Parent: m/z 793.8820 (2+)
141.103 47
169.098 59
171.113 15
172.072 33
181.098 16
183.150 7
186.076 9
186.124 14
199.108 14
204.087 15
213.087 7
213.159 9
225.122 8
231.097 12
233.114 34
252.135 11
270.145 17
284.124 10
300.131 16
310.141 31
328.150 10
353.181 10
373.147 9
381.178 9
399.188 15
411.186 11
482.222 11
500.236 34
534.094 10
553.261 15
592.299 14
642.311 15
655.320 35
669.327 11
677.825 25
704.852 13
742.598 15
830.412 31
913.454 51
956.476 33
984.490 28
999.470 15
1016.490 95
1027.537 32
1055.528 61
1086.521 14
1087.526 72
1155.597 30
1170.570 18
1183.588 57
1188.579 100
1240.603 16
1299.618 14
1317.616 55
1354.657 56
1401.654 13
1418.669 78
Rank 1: APTETAWRAAQGNVD
Probability correct: 0.99
PTMs: none; Calculated mass: 1585.7485 Da; Error: +0.6 ppm; Bond coverage: 12 of 14; Species: Mus musculus; Observed mass: 1585.749 Da; Order taken from the database: A1-P2, V14-D15
Fragment annotation: a2 (141.103), b2 (169.098), internal PT-CO (171.113), internal GN (172.072), internal PT-H2O (181.098), internal PT (199.108), internal TE-H2O (213.087), internal TE (231.097), y2 (233.114), b3-H2O (252.135), b3 (270.145), internal QGN (300.131), internal PTE-H2O (310.141), internal PTE (328.150), b4-H2O (381.178), b4 (399.188), b5-H2O (482.222), b5 (500.236), b6-H2O (553.261), b11(2+) (592.299), b13(2+) (677.825), y8 (830.412), b8 (913.454), b9 (984.490), y9-NH3 (999.470), y9 (1016.490), a10 (1027.537), b10 (1055.528), y10 (1087.526), a11 (1155.597), y11-H2O (1170.570), b11 (1183.588), y11 (1188.579), b12 (1240.603), y12-H2O (1299.618), y12 (1317.616), b13 (1354.657), y13 (1418.669)

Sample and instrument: MHC-II (I-Ab) complexes were immunoprecipitated with Y-3P antibody, acid-eluted and cleaned by SCX and C18 solid-phase extraction. Bacterial pellets were lysed in SDC and digested with Lys-C/trypsin. Nano-LC C18 reversed phase with positive-mode HCD DDA on a Q Exactive. The peptides were analyzed without enzymatic digestion. Instrument: Q Exactive.